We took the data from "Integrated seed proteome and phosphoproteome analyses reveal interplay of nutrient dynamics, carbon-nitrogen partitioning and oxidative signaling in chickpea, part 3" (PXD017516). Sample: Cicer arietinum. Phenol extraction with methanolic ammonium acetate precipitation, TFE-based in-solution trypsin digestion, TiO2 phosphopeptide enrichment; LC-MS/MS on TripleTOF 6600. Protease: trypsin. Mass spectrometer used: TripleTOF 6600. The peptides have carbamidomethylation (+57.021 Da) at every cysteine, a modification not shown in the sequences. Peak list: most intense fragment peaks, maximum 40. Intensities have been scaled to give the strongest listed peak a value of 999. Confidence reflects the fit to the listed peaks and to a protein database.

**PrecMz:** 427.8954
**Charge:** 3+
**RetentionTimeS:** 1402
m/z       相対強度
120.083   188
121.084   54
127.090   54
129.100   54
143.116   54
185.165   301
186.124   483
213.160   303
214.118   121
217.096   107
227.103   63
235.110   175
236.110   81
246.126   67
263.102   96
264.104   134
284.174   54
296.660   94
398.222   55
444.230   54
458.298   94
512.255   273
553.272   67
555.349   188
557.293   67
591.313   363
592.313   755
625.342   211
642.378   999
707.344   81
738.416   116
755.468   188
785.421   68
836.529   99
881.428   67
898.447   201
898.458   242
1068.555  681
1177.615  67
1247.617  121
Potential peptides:
#1 NVGICLINNHK | near certain, 99%
Modifications: only the fixed ones
Formula: C54H92N18O16S
Precursor error: -1.2 ppm
Intensity explained: 32%
Bonds covered: 7 of 10
Observed mass: 1280.664 Da
Residues the ladder does not order: N1-V2, G3-I4, H10-K11
Annotated peaks: 129.100 -> y1-H2O, 186.124 -> a2, 214.118 -> b2, 284.174 -> y2, 398.222 -> y3, 444.230 -> internal GICL, 512.255 -> y4, 625.342 -> y5, 738.416 -> y6, 881.428 -> y7-NH3, 898.458 -> y7, 1068.555 -> y9